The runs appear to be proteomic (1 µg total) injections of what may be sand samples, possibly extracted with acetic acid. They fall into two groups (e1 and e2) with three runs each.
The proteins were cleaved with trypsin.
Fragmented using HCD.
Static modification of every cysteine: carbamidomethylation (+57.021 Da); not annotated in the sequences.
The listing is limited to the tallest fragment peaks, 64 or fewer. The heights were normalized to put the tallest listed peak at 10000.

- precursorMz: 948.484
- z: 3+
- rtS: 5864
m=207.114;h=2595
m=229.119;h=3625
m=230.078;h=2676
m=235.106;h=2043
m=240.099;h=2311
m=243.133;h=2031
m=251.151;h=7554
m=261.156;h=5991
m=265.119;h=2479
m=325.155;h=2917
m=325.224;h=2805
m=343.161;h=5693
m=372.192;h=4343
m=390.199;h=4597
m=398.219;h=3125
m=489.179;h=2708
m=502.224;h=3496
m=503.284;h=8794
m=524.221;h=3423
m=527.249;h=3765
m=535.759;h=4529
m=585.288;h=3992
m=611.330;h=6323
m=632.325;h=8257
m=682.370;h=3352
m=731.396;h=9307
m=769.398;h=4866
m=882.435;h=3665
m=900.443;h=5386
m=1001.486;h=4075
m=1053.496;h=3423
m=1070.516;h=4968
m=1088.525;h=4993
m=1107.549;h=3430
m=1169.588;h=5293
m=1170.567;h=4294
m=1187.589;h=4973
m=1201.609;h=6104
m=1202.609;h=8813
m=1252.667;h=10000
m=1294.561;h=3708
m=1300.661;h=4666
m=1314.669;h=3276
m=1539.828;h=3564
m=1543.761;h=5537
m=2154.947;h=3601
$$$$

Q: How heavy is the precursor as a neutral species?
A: 2842.430 Da; that is (m/z − 1.00728) times 3.

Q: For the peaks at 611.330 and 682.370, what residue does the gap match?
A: Between the peaks lies a gap of 71.040, matching alanine (A), for which the residue mass is 71.037.

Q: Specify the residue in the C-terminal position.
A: Lysine (K)

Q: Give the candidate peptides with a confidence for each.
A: LHFNVASMTSVLNDIEQNVVELENK (0.99)

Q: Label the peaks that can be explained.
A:
731.396,y6
1202.609,y10 isotope
503.284,y4
632.325,y5
251.151,b2
611.330,b5
1201.609,y10
261.156,y2
343.161,int LND
1543.761,y13
900.443,b8
1169.588,b11-H2O
1088.525,b10
1187.589,b11
1070.516,b10-H2O
769.398,b7
1300.661,b12
390.199,y3
535.759,b10-H2O++
372.192,y3-H2O
1170.567,b11-NH3
1001.486,b9
585.288,b11-H2O++
882.435,b8-H2O
229.119,int DI
682.370,b6
398.219,b3
230.078,int ND
243.133,int IE

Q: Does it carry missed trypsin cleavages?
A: No, none.

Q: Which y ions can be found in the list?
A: y2, y3, y4, y5, y6, y10 and y13.